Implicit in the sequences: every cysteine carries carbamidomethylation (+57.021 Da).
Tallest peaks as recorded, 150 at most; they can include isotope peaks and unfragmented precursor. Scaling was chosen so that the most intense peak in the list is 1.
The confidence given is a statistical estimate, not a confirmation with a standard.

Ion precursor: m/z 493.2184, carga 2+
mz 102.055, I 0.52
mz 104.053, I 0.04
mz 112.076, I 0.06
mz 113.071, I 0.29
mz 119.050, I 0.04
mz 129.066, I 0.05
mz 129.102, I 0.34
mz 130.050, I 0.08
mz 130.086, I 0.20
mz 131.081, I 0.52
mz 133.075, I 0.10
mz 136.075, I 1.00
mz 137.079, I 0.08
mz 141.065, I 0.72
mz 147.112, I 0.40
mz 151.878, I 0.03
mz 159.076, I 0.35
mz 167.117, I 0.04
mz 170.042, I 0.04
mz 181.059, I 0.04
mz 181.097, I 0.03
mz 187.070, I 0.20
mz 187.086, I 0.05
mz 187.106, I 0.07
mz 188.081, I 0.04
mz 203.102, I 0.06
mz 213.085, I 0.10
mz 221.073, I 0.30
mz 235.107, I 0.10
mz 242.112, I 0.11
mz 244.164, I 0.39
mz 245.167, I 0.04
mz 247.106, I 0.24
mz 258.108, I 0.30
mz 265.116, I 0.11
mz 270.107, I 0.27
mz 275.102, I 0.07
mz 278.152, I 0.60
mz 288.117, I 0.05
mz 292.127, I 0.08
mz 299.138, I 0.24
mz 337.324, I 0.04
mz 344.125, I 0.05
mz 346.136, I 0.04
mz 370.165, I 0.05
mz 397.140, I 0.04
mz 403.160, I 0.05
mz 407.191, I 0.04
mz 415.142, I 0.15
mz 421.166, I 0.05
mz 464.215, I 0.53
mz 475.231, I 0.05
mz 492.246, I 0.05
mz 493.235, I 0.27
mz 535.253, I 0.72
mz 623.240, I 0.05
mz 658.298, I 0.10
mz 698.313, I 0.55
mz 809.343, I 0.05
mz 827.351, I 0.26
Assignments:
147.112 → y1 +K
278.152 → y2 +M
407.191 → y3 +E
464.215 → y4 +G
535.253 → y5 +A
698.313 → y6 +Y
827.351 → y7 +E
159.076 → b2 +GT
288.117 → b3 +E
129.102 → y1-H2O
130.086 → y1-NH3
809.343 → y7-H2O
141.065 → b2-H2O
270.107 → b3-H2O
131.081 → a2
129.066 → internal AG
187.070 → internal GE
235.107 → internal YA
258.108 → internal AGE
292.127 → internal YAG
102.055 → imm E
104.053 → imm M
136.075 → imm Y
137.079 → imm Y iso1
Best hit: GTEYAGEMK
P(correct): 0.99
PTMs: none | Chemical formula: C41H64N10O16S | Calculated mass: 984.4222 Da | Precursor mass error: +0.0 ppm | Bond coverage: 7 of 8 | Measured neutral mass: 984.422 Da | Order not shown by the fragments: G1-T2

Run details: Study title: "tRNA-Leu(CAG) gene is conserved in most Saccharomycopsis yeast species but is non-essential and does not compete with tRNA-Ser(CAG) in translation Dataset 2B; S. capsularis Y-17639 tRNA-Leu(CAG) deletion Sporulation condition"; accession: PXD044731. Material from Saccharomycopsis capsularis was analysed. Proteins were digested with trypsin. MS used: Q Exactive. The software merged each recognised isotope cluster into one peak at charge 1.